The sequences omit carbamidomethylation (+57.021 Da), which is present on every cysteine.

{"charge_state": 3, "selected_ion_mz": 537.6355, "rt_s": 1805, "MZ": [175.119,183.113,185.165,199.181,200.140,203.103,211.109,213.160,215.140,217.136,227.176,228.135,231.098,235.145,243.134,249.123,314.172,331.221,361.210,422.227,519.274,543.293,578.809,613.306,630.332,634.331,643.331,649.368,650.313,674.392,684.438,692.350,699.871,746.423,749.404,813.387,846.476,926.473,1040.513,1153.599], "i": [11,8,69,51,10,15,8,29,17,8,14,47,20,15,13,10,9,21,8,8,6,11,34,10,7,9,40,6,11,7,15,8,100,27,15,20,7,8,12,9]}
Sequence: LVLEALENVPSDRR
Estimated probability: 0.99
Mods: none | Calculated monoisotopic mass: 1609.8788 Da | Precursor mass error: +3.7 ppm | Matched intensity: 54% | Bonds covered: 9 of 13 | Measured neutral mass: 1609.885 Da
Fragment ions:
- 699.87: y12 2+
- 185.17: a2
- 643.33: y11 2+
- 578.81: y10 2+
- 213.16: b2
- 331.22: y2
- 215.14: internal-LE-CO
- 749.40: y13 2+
- 243.13: internal-LE
- 175.12: y1
- 543.29: y9 2+
- 613.31: y5-NH3
- 314.17: internal-LEA
- 634.33: y11-H2O 2+
- 422.23: y7 2+
- 630.33: y5
Likely also present: LITEINIYMDKEK (3+, m/z 537.29): b2 227.18, y6 813.39, y7 926.47, y8 1040.51, y9 1153.60

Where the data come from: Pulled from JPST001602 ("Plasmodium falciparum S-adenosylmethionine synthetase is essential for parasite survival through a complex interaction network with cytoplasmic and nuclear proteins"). The sample: organism: Plasmodium falciparum; strain: NF54; extract: streptavidin pull-down of biotinylated proteins; method: nanoLC-MS/MS Orbitrap Exploris 480 DDA positive mode. Proteins were subjected to digestion with trypsin. Peptide fragmentation: HCD.